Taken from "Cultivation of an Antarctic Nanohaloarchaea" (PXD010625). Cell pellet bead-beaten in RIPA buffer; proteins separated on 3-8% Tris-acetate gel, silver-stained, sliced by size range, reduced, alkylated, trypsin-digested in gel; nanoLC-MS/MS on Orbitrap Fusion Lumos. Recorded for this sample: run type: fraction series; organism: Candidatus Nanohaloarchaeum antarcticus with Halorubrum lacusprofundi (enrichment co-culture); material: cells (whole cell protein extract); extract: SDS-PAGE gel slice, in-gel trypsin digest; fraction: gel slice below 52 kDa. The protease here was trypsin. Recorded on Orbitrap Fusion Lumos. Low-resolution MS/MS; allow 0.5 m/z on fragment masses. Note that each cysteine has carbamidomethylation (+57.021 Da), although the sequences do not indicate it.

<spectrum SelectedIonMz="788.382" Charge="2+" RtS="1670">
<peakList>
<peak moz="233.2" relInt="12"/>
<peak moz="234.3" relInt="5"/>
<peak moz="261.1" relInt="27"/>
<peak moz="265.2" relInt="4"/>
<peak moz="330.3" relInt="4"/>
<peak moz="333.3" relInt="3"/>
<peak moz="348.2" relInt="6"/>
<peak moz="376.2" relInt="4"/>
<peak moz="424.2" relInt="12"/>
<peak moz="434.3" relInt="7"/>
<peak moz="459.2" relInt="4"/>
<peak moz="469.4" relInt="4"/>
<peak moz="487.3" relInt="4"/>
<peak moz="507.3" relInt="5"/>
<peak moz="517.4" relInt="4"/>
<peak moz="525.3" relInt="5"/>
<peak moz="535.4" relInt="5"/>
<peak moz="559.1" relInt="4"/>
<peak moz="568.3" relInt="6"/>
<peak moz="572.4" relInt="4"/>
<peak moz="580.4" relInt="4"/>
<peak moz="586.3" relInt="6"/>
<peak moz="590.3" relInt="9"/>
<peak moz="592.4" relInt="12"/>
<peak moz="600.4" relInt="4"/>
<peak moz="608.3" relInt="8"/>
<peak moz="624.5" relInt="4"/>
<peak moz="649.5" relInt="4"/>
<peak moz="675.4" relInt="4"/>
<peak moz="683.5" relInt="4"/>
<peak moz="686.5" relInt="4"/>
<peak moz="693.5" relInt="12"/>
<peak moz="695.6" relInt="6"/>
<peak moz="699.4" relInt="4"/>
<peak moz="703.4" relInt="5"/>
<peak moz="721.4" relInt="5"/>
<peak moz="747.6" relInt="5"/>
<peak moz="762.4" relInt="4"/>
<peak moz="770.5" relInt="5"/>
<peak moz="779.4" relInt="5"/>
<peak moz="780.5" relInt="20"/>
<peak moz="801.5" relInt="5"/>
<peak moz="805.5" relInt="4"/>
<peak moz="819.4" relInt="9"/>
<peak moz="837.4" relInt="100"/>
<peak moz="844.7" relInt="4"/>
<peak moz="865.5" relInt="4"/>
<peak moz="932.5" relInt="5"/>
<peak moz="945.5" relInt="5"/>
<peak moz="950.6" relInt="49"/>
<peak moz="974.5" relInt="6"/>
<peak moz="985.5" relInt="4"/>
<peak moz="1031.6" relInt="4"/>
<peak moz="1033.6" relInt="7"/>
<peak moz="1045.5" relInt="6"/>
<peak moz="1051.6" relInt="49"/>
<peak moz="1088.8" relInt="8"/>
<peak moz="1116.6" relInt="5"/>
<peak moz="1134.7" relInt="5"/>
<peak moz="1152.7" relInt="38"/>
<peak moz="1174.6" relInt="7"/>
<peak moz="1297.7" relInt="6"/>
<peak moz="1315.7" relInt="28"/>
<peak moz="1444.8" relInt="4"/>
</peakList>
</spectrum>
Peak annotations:
333.3  y3
434.3  y4
535.4  y5
592.4  y6
693.5  y7
780.5  y8
837.4  y9
950.6  y10
1051.6  y11
1152.7  y12
1315.7  y13
1444.8  y14
261.1  b2
424.2  b3
525.3  b4
675.4  y7-H2O
762.4  y8-H2O
819.4  y9-H2O
932.5  y10-H2O
1033.6  y11-H2O
1134.7  y12-H2O
1297.7  y13-H2O
507.3  b4-H2O
608.3  b5-H2O
721.4  b6-H2O
865.5  b8-H2O
233.2  a2
Potential peptides:
1) MEYTTLGSTGTTVSK: firm, 99%
Theoretical neutral mass: 1574.7498 Da
Matched intensity: 71%
Bond coverage: 12 of 14
Precursor neutral mass: 1574.749 Da
Order not fixed by the main ion series: V13-K15